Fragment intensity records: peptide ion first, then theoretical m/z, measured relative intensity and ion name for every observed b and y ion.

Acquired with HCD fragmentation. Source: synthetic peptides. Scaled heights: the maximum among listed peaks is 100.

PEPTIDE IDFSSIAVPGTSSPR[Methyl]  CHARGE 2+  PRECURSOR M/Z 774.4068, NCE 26
229.118 <2> "b2";
376.187 <2> "b3";
463.219 <2> "b4";
550.251 <4> "b5";
618.321 <2> "y6";
663.335 <3> "b6";
715.373 <100> "y7";
734.372 <6> "b7";
814.442 <18> "y8";
833.440 <5> "b8";
885.479 <32> "y9";
998.563 <7> "y10";
1085.595 <5> "y11";
1172.627 <3> "y12"

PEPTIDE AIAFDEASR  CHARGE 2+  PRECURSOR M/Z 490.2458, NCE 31
175.119 <3> "y1";
185.128 <39> "b2";
256.166 <13> "b3";
262.151 <2> "y2";
333.188 <6> "y3";
362.667 <3> "y6++";
398.185 <1> "y7++";
462.231 <15> "y4";
577.258 <30> "y5";
724.326 <34> "y6";
795.363 <100> "y7"

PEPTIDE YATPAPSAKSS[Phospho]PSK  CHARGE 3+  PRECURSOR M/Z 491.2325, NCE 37
147.113 <21> "y1";
234.145 <13> "y2";
235.108 <100> "b2";
293.118 <3> "y5++";
331.198 <52> "y3";
336.155 <14> "b3";
357.165 <2> "y6++";
392.684 <2> "y7++";
484.726 <94> "y9++";
498.196 <5> "y4";
520.245 <16> "y10++";
568.771 <9> "y11++";
585.228 <15> "y5";
619.295 <3> "y12++";
713.323 <12> "y6";
784.360 <14> "y7";
871.392 <32> "y8";
968.445 <56> "y9";
1039.482 <11> "y10";
1136.535 <4> "y11"